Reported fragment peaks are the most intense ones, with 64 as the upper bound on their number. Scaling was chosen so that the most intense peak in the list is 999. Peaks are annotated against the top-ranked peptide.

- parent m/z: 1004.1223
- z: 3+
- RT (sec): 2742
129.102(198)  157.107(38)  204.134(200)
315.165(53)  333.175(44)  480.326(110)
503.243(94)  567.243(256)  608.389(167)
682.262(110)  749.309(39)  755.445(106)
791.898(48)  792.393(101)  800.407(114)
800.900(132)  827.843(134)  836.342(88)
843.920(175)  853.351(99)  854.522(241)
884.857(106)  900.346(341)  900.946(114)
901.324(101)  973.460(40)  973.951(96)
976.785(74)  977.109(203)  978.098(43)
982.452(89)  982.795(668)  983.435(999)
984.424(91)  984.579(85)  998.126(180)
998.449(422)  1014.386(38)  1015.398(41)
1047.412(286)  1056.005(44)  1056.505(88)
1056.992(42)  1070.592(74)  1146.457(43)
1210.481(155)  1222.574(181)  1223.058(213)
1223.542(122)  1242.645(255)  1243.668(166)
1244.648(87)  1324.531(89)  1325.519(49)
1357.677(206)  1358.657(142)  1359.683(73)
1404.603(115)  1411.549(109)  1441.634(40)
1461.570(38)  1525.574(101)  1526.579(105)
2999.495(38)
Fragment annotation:
m/z 204.13: y2 +GK
m/z 333.18: y3 +E
m/z 567.24: y5 +SM[+15.9949]
m/z 682.26: y6 +D
m/z 900.35: y8 +SM
m/z 1047.41: y9 +F
m/z 1210.48: y10 +Y
m/z 1324.53: y11 +N
m/z 1411.55: y12 +S
m/z 1525.57: y13 +N
m/z 884.86: y15++ +DK
m/z 1014.39: y18++ +SGD
m/z 480.33: b4
m/z 608.39: b5 +Q
m/z 755.45: b6 +F
m/z 854.52: b7 +V
m/z 1070.59: b9 +ES
m/z 1242.65: b11 +GD
m/z 1357.68: b12 +D
m/z 800.41: b14++ +KN
m/z 843.92: b15++ +S
m/z 900.95: b16++ +N
m/z 1056.01: b18++ +YF
m/z 1222.57: b21++ +SMD
m/z 129.10: y1-H2O
m/z 315.17: y3-H2O
m/z 503.24: y5-CH4SO
m/z 749.31: y7-CH4SO
m/z 836.34: y8-CH4SO
m/z 791.90: b14-NH3++
m/z 973.46: b17-H2O++
m/z 973.95: b17-NH3++
m/z 982.80: precursor-CH4SO+++
m/z 998.13: precursor-H2O+++
m/z 998.45: precursor-NH3+++
m/z 1056.51: b18++ isotope
m/z 1526.58: y13 isotope
Likeliest peptide: RPIIQFVESGDDKNSNYFSMDSM[+15.9949]EGK 99%
PTMs: oxidation on M23
Formula: C128H196N34O46S2
Error: -1.1 ppm
Explained intensity: 63%
Organism: Homo sapiens
Measured neutral mass: 3009.345 Da
Stretches of unproven order: R1-I4, G10-D11, S19-M20, S22-M23, G25-K26

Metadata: Taxon: Homo sapiens. The proteins underwent trypsin digestion. Fragmentation technique: HCD.